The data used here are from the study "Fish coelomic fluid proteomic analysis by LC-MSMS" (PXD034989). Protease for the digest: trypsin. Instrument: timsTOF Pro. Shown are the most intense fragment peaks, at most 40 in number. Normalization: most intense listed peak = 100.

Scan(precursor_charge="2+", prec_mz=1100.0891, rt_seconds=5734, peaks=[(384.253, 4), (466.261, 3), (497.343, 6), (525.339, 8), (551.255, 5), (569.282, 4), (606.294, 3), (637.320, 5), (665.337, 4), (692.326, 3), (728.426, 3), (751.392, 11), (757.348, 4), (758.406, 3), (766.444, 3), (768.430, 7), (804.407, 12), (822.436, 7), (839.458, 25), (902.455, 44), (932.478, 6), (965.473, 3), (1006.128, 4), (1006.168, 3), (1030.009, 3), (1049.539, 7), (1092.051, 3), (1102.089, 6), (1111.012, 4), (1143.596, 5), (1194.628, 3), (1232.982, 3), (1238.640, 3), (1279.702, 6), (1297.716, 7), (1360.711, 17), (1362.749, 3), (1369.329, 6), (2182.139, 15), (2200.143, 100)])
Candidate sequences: {"LQGLLNEAPLTFPPADIFDK": 0.90}
Precursor error: +0.6 ppm
Bonds covered: 6 of 19
Neutral mass: 2198.164 Da
Stretches of unproven order: L1-L5, N6-E7, P9-T11, P13-A15, D16-K20
Fragment assignments: 902.455 -> y8, 839.458 -> b8, 1360.711 -> y12, 751.392 -> b7-NH3, 525.339 -> b5, 768.430 -> b7, 822.436 -> b8-NH3, 1297.716 -> b12, 1049.539 -> y9, 497.343 -> a5, 1279.702 -> b12-H2O, 637.320 -> y5